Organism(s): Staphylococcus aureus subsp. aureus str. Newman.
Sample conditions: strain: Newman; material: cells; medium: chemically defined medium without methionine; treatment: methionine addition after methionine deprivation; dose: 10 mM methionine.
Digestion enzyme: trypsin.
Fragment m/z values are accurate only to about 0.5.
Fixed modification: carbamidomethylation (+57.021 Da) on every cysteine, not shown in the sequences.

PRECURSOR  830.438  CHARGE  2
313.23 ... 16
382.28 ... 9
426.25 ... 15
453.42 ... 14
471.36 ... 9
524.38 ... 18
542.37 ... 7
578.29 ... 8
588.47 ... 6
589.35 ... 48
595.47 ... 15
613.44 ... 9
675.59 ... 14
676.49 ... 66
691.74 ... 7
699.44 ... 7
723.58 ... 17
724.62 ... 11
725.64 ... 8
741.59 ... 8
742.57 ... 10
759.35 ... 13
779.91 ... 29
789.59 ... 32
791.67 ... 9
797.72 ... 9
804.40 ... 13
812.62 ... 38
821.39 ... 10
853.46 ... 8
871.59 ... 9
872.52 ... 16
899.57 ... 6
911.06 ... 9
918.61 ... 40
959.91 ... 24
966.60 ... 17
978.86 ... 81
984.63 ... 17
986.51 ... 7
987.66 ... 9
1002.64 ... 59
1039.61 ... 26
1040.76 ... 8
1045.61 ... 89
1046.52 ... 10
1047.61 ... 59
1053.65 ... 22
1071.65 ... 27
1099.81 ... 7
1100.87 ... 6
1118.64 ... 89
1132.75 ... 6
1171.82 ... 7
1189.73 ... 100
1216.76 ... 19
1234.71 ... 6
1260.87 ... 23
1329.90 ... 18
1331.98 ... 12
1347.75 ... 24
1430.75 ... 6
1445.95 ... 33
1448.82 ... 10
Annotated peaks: 313.23 y3+ +TGK[+8.0142], 426.25 y4+ +I, 589.35 y5+ +Y, 676.49 y6+ +S, 789.59 y7+ +L, 918.61 y8+ +E, 1047.61 y9+ +E, 1118.64 y10+ +A, 1189.73 y11+ +A, 1260.87 y12+ +A, 1445.95 y14+ +NA, 723.58 y14++, 471.36 b5+, 542.37 b6+ +A, 613.44 b7+ +A, 742.57 b8+ +E, 871.59 b9+ +E, 984.63 b10+ +L, 1071.65 b11+ +S, 1234.71 b12+ +Y, 1347.75 b13+ +I, 1448.82 b14+ +T, 1171.82 y11-H2O+, 382.28 b4-H2O+, 453.42 b5-H2O+, 524.38 b6-H2O+, 595.47 b7-H2O+, 853.46 b9-H2O+, 966.60 b10-H2O+, 1053.65 b11-H2O+, 1216.76 b12-H2O+, 1430.75 b14-H2O+, 821.39 prec-H2O++
Peptide: TINAAAAEELSYITGK[+8.0142]
Certainty: very strong
Modifications: a heavy SILAC label on K16
Chemical formula: C66[13C]6H118N16[15N]2O26
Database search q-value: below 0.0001
Protein: N-acetylmuramoyl-L-alanine amidase domain protein (NWMN_2543, A0A0H3KJ61)
Protein positions: 604-619
Organism: Staphylococcus aureus
Precursor neutral mass: 1658.861 Da
Order taken from the database: T1-I2, N3-A4, G15-K16